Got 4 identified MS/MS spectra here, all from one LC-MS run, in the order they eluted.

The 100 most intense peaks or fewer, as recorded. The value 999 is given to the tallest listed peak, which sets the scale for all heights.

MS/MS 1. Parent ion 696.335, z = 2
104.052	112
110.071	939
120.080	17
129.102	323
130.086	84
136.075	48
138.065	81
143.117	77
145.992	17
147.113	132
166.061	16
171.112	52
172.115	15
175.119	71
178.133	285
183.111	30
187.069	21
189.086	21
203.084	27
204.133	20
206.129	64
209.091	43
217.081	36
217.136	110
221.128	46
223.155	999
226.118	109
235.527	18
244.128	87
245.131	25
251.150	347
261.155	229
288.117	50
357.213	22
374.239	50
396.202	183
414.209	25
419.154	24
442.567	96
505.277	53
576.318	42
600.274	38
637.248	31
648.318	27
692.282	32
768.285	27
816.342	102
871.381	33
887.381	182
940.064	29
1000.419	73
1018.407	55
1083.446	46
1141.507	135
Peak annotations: 147.113 (y1); 261.155 (y2); 374.239 (y3); 505.277 (y4); 576.318 (y5); 1141.507 (y10); 251.150 (b2); 414.209 (b3); 600.274 (b5); 816.342 (b7); 887.381 (b8); 1018.407 (b9); 129.102 (y1-H2O); 130.086 (y1-NH3); 244.128 (y2-NH3); 357.213 (y3-NH3); 396.202 (b3-H2O); 1000.419 (b9-H2O); 223.155 (a2); 187.069 (internal-GE); 189.086 (internal-TD-CO); 203.084 (internal-AM); 217.081 (internal-TD); 217.136 (internal-MI-CO); 245.131 (internal-MI); 288.117 (internal-GET); 419.154 (internal-TDAM); 104.052 (immonium M); 110.071 (immonium H); 136.075 (immonium Y)
Putative peptide: HIYGETDAMINK
Posterior probability: 99%
Competing matches: none close
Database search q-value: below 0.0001

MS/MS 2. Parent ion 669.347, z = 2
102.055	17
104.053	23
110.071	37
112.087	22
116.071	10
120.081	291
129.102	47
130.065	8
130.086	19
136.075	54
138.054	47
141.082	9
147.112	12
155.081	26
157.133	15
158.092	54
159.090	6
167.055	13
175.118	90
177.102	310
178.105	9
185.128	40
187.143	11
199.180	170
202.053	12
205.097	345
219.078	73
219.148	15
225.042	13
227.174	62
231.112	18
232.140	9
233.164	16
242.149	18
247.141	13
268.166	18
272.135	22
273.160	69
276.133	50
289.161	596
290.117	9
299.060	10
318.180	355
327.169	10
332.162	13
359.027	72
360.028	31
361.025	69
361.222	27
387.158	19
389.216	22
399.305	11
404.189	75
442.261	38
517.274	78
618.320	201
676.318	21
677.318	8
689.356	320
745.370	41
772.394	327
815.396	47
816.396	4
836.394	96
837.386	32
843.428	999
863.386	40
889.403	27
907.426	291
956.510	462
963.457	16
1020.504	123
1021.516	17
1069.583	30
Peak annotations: 175.118 (y1); 232.140 (y2); 289.161 (y3); 404.189 (y4); 517.274 (y5); 618.320 (y6); 689.356 (y7); 836.394 (y8); 907.426 (y9); 1020.504 (y10); 205.097 (b2); 318.180 (b3); 158.092 (y1-NH3); 272.135 (y3-NH3); 387.158 (y4-NH3); 772.394 (y8-CH4SO); 843.428 (y9-CH4SO); 956.510 (y10-CH4SO); 177.102 (a2); 157.133 (internal-IA-CO); 185.128 (internal-IA); 199.180 (internal-II-CO); 219.078 (internal-AM(ox)); 227.174 (internal-II); 290.117 (internal-AM(ox)A); 332.162 (internal-IAM(ox)); 104.053 (immonium M); 112.087 (immonium R-NH3); 120.081 (immonium F); 178.105 (a2 M+1); 1021.516 (y10 M+1)
Putative peptide: GFIIAM(ox)ATLDGGR
Posterior probability: 99%
Competing matches: none close
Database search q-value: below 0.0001

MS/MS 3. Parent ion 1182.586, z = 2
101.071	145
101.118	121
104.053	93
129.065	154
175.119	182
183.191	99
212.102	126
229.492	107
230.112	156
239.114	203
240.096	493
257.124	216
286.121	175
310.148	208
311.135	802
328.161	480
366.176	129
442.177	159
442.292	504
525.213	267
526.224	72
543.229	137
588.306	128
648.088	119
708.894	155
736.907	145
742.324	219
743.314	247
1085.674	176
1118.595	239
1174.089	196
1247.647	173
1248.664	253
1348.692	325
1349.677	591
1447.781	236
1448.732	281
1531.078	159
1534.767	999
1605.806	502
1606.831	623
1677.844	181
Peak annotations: 175.119 (y1); 1118.595 (y10); 1247.647 (y11); 1348.692 (y12); 257.124 (b2); 328.161 (b3); 239.114 (b2-H2O); 240.096 (b2-NH3); 310.148 (b3-H2O); 311.135 (b3-NH3); 442.177 (b4-NH3); 543.229 (b5-NH3); 742.324 (b7-NH3); 101.071 (a1); 1174.089 (parent-NH3++); 212.102 (internal-TQ-H2O); 230.112 (internal-TQ); 104.053 (immonium M)
Putative peptide: QQAMTQAASVTETASTIEEIVR
Posterior probability: 90%
Competing matches: none close
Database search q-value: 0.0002

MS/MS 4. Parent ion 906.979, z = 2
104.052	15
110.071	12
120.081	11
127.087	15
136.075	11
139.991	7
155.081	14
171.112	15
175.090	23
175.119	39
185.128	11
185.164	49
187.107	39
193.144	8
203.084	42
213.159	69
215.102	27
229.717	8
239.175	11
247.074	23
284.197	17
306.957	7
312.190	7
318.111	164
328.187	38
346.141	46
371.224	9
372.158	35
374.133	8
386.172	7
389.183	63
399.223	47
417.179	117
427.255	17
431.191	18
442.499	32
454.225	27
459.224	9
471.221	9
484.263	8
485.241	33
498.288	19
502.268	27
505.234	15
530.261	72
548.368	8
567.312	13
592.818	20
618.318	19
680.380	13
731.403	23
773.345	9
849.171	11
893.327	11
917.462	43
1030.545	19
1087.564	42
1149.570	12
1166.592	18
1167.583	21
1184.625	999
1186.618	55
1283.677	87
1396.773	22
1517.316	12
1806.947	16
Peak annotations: 175.119 (y1); 505.234 (y5); 618.318 (y6); 731.403 (y7); 917.462 (y9); 1030.545 (y10); 1087.564 (y11); 1184.625 (y12); 592.818 (y12++); 1283.677 (y13); 1396.773 (y14); 203.084 (b2); 318.111 (b3); 417.179 (b4); 530.261 (b5); 431.191 (y4-NH3); 175.090 (a2); 389.183 (a4); 502.268 (a5); 127.087 (internal-PG-CO); 155.081 (internal-PG); 171.112 (internal-GL); 185.164 (internal-VL-CO); 187.107 (internal-DV-CO); 213.159 (internal-VL); 215.102 (internal-DV); 247.074 (internal-MD); 284.197 (internal-IIG); 328.187 (internal-DVL); 346.141 (internal-MDV); 427.255 (internal-DVLV); 454.225 (internal-PGLGE); 459.224 (internal-MDVL); 567.312 (internal-PGLGEI); 104.052 (immonium M)
Putative peptide: AMDVLVPGLGEIIGGSER
Posterior probability: 99%
Competing matches: none close
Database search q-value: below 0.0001

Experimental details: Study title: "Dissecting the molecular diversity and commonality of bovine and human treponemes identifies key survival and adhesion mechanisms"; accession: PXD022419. Sample details: material: cell pellet. Proteolytic enzyme: trypsin. Data were collected on Q Exactive.